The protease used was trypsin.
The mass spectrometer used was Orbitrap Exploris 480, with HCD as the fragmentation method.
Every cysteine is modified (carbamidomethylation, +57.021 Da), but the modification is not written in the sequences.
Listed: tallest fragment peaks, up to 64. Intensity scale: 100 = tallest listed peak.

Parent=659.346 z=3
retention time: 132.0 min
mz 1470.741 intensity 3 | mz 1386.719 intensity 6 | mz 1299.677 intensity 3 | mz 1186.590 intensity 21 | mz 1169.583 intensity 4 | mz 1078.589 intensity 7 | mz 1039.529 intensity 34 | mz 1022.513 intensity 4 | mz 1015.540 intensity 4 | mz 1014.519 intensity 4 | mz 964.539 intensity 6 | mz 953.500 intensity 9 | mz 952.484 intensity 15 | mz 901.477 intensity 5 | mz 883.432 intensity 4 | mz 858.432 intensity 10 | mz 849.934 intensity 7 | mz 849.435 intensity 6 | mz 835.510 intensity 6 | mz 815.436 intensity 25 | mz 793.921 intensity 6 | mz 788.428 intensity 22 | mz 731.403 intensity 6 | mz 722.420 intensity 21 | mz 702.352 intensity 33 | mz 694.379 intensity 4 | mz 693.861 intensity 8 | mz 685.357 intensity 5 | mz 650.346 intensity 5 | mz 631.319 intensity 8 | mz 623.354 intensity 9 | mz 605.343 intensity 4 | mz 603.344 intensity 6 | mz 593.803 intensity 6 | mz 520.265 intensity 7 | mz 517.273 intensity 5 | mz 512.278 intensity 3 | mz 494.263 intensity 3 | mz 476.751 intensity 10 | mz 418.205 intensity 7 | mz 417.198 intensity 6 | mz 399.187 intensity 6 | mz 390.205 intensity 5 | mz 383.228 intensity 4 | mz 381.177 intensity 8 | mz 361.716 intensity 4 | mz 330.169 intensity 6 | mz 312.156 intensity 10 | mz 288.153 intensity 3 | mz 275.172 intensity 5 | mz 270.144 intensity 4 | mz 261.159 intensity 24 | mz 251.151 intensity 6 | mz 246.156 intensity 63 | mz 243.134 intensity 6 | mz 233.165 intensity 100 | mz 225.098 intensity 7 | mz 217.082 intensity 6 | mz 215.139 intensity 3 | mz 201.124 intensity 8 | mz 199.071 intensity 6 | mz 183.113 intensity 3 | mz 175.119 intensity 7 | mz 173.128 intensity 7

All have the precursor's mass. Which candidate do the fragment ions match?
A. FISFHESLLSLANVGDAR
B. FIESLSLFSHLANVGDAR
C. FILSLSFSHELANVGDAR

FIESLSLFSHLANVGDAR, option B. Matches among the b and y ions: 11 for A, 21 for B and 10 for C.

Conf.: 0.99
Peaks accounted for: 173.128 internal-SL-CO; 175.119 y1; 183.113 internal-SL-H2O; 199.071 internal-ES-H2O; 201.124 internal-SL; 215.139 internal-IE-CO; 217.082 internal-ES; 225.098 internal-SH; 233.165 a2; 243.134 internal-IE; 246.156 y2; 251.151 internal-HL; 261.159 b2; 270.144 internal-SLS-H2O; 288.153 internal-SLS; 390.205 b3; 417.198 internal-ESLS; 418.205 y4; 476.751 y9++; 517.273 y5; 520.265 y10++; 593.803 y11++; 631.319 y6; 650.346 y12++; 685.357 y13-NH3++; 693.861 y13++; 702.352 y7; 793.921 y15++; 815.436 y8; 849.435 y16-H2O++; 849.934 y16-NH3++; 858.432 y16++; 952.484 y9; 1022.513 y10-NH3; 1039.529 y10; 1169.583 y11-NH3; 1186.590 y11; 1299.677 y12; 1386.719 y13